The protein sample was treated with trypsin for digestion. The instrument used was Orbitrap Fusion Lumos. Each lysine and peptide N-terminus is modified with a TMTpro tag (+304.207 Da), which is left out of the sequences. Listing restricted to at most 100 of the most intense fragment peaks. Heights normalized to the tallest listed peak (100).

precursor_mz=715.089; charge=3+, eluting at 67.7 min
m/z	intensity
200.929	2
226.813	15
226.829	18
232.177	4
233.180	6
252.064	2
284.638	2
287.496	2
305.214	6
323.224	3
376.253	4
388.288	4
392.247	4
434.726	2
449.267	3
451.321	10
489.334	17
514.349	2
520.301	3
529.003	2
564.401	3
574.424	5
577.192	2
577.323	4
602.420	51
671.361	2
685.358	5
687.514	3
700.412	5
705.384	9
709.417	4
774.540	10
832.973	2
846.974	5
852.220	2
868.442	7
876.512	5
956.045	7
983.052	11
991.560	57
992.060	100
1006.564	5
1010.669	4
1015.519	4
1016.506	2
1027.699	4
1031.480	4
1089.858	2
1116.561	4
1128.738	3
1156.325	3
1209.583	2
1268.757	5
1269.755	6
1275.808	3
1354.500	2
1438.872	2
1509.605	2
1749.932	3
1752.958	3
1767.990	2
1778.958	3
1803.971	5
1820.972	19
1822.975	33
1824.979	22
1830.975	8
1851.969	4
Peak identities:
- 451.32: y1 +K
- 564.40: y2 +I
- 774.54: y4 +PL
- 1027.70: y6 +PR
- 514.35: y6^2+
- 1128.74: y7 +T
- 1275.81: y8 +F
- 1438.87: y9 +Y
- 876.51: y13^2+
- 392.25: b1 +S
- 449.27: b2 +G
- 520.30: b3 +A
- 577.32: b4 +G
- 705.38: b5 +Q
- 868.44: b6 +Y
- 1015.52: b7 +F
- 1116.56: b8 +T
- 685.36: b10^2+ +PR
- 846.97: b13^2+ +PLI
- 1010.67: y6-NH3
- 709.42: prec-NH3^3+
- 305.21: intact tag
Putative peptide: SGAGQYFTPRPLIK - 99%
Chemical formula: C87[13C]14H161N21[15N]4O25; Share of listed intensity explained: 18%; Residues whose order the peaks leave open: P9-R10, P11-L12